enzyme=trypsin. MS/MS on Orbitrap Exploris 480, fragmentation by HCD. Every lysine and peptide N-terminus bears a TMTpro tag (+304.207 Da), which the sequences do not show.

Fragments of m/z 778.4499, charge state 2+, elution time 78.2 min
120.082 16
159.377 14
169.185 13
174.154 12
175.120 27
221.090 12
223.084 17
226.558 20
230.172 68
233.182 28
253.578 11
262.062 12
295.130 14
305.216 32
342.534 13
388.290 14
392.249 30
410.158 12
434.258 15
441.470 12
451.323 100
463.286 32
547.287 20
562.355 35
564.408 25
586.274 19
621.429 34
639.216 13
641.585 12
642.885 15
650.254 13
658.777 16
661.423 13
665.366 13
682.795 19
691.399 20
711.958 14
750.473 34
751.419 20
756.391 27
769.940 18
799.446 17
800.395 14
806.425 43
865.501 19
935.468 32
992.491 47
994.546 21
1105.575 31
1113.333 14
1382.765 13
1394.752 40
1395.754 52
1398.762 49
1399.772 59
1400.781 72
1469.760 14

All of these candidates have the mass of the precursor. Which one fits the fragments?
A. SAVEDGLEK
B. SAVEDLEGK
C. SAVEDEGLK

Chosen: C (SAVEDEGLK).

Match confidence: 0.99
Annotation: 451.323 y1; 564.408 y2; 621.429 y3; 750.473 y4; 865.501 y5; 994.546 y6; 392.249 b1; 463.286 b2; 562.355 b3; 691.399 b4; 806.425 b5; 935.468 b6; 992.491 b7; 1105.575 b8; 769.940 parent-17^2; 305.216 whole tag